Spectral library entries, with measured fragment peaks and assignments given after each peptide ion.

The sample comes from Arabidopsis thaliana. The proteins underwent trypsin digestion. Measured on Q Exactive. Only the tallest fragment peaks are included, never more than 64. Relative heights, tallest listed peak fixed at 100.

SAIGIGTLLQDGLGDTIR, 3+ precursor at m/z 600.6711
329.177 / 28 (b4)
371.153 / 18
389.244 / 31 (y3)
424.258 / 10 (b5-H2O)
442.260 / 15 (b5)
478.750 / 19 (y9-H2O++)
504.280 / 15 (y4)
537.337 / 9
561.303 / 97 (y5)
564.306 / 9
582.324 / 18 (b7-H2O)
674.391 / 14 (y6)
695.414 / 19 (b8-H2O)
731.406 / 73 (y7)
846.431 / 100 (y8)
956.478 / 15 (y9-H2O)
957.471 / 28 (y9-NH3)
974.493 / 74 (y9)
1087.578 / 50 (y10)
Match confidence: secure, 99%

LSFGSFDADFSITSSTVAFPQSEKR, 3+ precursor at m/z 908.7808
372.703 / 9 (y6++)
536.196 / 5
597.261 / 3
610.313 / 3
647.342 / 4 (y5)
658.397 / 3
679.369 / 4
695.316 / 4
722.399 / 8
727.375 / 4 (y6-NH3)
744.404 / 90 (y6)
779.372 / 5
805.884 / 7
809.300 / 4
819.423 / 12 (y15++)
862.417 / 5
878.437 / 11
891.473 / 50 (y7)
925.985 / 5
936.498 / 5
940.444 / 7
950.982 / 5
962.507 / 73 (y8)
985.991 / 18 (y18++)
991.512 / 5
1043.513 / 33 (y19++)
1061.575 / 34 (y9)
1114.591 / 5
1117.057 / 9 (y20++)
1126.557 / 6
1156.499 / 9 (b11-H2O)
1160.560 / 30 (y21++)
1162.624 / 26 (y10)
1169.564 / 6
1189.574 / 45
1249.646 / 28 (y11)
1266.692 / 9
1281.632 / 7
1319.615 / 23
1336.689 / 57 (y12)
1357.747 / 27
1437.740 / 100 (y13)
1519.729 / 25
1550.820 / 25 (y14)
1637.847 / 31 (y15)
Match confidence: secure, 99%

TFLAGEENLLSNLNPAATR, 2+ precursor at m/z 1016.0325
347.199 / 4
362.207 / 8 (b3)
472.263 / 2
498.287 / 3
515.295 / 29 (y5)
543.242 / 2
569.252 / 2
591.315 / 1 (a6)
597.253 / 2
601.296 / 2 (b6-H2O)
614.274 / 4
619.312 / 3 (b6)
629.338 / 18 (y6)
639.305 / 1
682.347 / 2
710.339 / 2
727.365 / 3
730.344 / 2 (b7-H2O)
742.422 / 10 (y7)
748.352 / 3 (b7)
817.386 / 1
822.417 / 1
827.360 / 2
839.440 / 2 (y8-NH3)
844.382 / 4 (b8-H2O)
856.467 / 20 (y8)
862.396 / 5 (b8)
912.445 / 1
926.475 / 3 (y9-NH3)
930.459 / 1
943.498 / 73 (y9)
947.482 / 1 (a9)
954.470 / 1
957.464 / 6 (b9-H2O)
975.480 / 12 (b9)
1007.515 / 1 (precursor-NH3++)
1027.495 / 1
1039.554 / 4 (y10-NH3)
1043.531 / 2
1056.582 / 74 (y10)
1066.562 / 4
1070.546 / 3 (b10-H2O)
1088.568 / 3 (b10)
1138.550 / 1
1152.641 / 2 (y11-NH3)
1157.578 / 2 (b11-H2O)
1169.666 / 27 (y11)
1175.589 / 1 (b11)
1266.684 / 5 (y12-NH3)
1271.630 / 1 (b12-H2O)
1283.709 / 45 (y12)
1289.640 / 2 (b12)
1384.705 / 2 (b13-H2O)
1394.739 / 8 (y13-H2O)
1402.725 / 4 (b13)
1412.751 / 53 (y13)
1523.777 / 5 (y14-H2O)
1541.798 / 22 (y14)
1580.797 / 15 (y15-H2O)
1598.816 / 100 (y15)
1651.827 / 9
1669.854 / 57 (y16)
1782.941 / 14 (y17)
Match confidence: secure, 99%